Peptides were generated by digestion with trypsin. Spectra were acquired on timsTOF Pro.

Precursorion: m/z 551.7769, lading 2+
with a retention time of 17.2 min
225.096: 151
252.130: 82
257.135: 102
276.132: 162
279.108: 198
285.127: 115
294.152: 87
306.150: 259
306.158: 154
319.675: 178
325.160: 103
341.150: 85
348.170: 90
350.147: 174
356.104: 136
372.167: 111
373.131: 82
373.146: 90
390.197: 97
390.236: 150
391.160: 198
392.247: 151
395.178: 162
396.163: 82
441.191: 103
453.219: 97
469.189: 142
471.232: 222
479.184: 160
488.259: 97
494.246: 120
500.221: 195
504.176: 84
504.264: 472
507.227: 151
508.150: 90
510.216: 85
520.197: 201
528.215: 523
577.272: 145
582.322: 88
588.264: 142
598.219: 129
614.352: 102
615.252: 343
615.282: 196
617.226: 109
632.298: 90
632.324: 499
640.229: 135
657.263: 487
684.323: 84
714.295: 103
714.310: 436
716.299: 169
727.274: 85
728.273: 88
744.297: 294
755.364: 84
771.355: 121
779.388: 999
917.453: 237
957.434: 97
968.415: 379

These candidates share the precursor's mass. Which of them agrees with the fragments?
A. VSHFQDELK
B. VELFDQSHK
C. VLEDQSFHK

Answer A: VSHFQDELK.

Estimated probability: 0.90
What each peak is:
  504.264 y(4)
  632.324 y(5)
  779.388 y(6)
  390.197 y(6)++
  471.232 b(4)
  714.310 b(6)
  306.158 b(3)-H2O
  453.219 b(4)-H2O
  372.167 internal SHF
  373.131 internal QDE
  391.160 internal FQD
  500.221 internal SHFQ
  520.197 internal FQDE
  528.215 internal HFQD